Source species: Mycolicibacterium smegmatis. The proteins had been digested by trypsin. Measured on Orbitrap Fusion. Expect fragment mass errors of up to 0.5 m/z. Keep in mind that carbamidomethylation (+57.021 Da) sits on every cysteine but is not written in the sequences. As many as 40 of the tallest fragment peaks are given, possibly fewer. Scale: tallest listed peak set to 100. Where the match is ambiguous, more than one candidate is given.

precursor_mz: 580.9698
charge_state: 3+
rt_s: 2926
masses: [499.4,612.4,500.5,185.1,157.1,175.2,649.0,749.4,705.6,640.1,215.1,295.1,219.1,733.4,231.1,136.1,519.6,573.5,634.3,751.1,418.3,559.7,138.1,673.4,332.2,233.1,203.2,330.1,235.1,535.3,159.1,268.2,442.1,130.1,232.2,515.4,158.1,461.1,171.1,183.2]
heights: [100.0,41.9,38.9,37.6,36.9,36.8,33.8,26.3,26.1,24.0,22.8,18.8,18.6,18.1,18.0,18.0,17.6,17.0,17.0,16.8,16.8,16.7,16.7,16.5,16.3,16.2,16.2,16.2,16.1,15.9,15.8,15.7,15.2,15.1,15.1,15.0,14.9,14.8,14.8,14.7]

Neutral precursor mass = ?
Subtract 1.00728 from the m/z and multiply the result by 3: 1739.888 Da.

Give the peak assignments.
157.1: a2 or y1-H2O, 175.2: y1, 185.1: b2, 332.2: b3, 499.4: y4, 500.5: y4 isotope, 519.6: y13³⁺ or y9²⁺, 612.4: y5, 649.0: y11²⁺, 705.6: y12²⁺, 749.4: y6

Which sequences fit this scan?
IAM[Oxidation]IEESTTHLPNLR, probability 99%

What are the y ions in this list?
y1, y4, y5, y6, y11 and y12.

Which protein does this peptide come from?
Phosphopantetheine adenylyltransferase (coaD, A0QV16), residues 51 to 65.

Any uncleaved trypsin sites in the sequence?
None present.